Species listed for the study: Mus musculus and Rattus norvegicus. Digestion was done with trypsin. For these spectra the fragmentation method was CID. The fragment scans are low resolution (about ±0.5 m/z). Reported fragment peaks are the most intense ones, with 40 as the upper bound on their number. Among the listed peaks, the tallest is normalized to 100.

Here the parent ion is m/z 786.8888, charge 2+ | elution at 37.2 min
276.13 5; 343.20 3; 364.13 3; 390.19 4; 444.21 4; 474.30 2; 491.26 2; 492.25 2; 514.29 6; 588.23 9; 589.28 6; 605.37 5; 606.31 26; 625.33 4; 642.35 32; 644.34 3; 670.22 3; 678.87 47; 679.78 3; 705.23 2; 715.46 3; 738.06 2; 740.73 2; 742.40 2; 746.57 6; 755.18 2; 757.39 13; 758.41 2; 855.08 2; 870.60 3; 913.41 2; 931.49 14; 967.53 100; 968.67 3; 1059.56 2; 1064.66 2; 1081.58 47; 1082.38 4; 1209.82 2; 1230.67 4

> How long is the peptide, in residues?
Residues: 14.

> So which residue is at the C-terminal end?
Arginine (R).

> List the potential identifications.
{"TDFKNPIDQGNPAR": "almost certain"}

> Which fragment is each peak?
343.20,y3
364.13,b3
474.30,b4-H2O
492.25,b4
514.29,y5
588.23,b5-H2O
605.37,y11(2+)
606.31,b5
625.33,y6-NH3
642.35,y6
678.87,y12(2+)
757.39,y7
758.41,y7 iso1
870.60,y8
931.49,b8
967.53,y9
968.67,y9 iso1
1059.56,b9
1064.66,y10-NH3
1081.58,y10
1230.67,b11